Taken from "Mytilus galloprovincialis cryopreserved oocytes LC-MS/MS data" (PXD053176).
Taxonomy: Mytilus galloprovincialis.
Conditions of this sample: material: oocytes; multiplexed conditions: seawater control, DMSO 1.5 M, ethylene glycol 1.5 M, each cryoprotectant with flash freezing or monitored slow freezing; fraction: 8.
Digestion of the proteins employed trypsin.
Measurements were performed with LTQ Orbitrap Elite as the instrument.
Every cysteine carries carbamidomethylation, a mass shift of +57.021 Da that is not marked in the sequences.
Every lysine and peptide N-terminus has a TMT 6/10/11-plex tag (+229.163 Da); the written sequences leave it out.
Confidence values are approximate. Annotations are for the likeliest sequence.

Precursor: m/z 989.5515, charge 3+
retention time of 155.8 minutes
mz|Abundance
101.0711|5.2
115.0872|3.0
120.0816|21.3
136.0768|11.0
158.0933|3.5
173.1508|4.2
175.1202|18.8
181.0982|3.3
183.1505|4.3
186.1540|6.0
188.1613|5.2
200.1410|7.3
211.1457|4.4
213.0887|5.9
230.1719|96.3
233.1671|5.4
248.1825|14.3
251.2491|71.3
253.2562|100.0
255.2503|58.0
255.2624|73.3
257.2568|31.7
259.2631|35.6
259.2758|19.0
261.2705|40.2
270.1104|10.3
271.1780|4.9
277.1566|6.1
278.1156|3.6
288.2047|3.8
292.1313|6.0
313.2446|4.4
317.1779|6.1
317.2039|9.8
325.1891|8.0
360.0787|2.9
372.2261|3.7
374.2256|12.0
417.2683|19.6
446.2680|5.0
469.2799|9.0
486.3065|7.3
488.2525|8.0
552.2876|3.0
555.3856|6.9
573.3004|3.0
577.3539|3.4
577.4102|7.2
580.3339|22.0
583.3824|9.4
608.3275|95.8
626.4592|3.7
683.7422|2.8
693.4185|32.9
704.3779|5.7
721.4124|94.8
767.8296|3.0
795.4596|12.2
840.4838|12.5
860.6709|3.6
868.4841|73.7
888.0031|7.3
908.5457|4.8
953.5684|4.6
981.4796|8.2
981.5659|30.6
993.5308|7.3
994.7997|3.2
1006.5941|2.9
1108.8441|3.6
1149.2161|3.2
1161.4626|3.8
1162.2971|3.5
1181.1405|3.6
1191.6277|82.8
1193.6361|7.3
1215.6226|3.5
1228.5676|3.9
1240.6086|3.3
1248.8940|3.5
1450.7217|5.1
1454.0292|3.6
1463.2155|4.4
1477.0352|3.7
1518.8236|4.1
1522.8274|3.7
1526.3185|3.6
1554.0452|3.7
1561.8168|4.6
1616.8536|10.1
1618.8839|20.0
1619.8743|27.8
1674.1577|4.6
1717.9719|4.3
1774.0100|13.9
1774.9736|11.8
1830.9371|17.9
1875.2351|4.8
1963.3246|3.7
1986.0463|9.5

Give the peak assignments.
* 175.1202 = y1 +R
* 288.2047 = y2 +I
* 486.3065 = y4 +PT
* 704.3779 = y6 +MS
* 981.4796 = y8 +NY
* 1191.6277 = y10 +PI
* 1774.0100 = y14
* 317.2039 = b1 +S
* 374.2256 = b2 +G
* 608.3275 = b4 +AY
* 721.4124 = b5 +L
* 868.4841 = b6 +F
* 981.5659 = b7 +L
* 1193.6361 = b9 +PD
* 158.0933 = y1-NH3
* 271.1780 = y2-NH3
* 372.2261 = y3-NH3
* 469.2799 = y4-NH3
* 417.2683 = a3
* 580.3339 = a4
* 693.4185 = a5
* 840.4838 = a6
* 953.5684 = a7
* 270.1104 = int(PDG)
* 292.1313 = int(GAY)
* 325.1891 = int(PIN)
* 488.2525 = int(PINY)
* 583.3824 = int(GPAK)
* 795.4596 = int(PDGPAK)
* 120.0816 = immonium F
* 136.0768 = immonium Y
* 230.1719 = intact tag

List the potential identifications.
#1 SGAYLFLPDGPAKPINYMSPTIR - very high

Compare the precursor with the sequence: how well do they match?
Using the theoretical m/z of 989.5453, one obtains an error of +6.2 ppm.

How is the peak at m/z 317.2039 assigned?
m/z: 317.2039 | Ion: b1 | Description: the first residue (S), charge 1+

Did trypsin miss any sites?
No site was missed.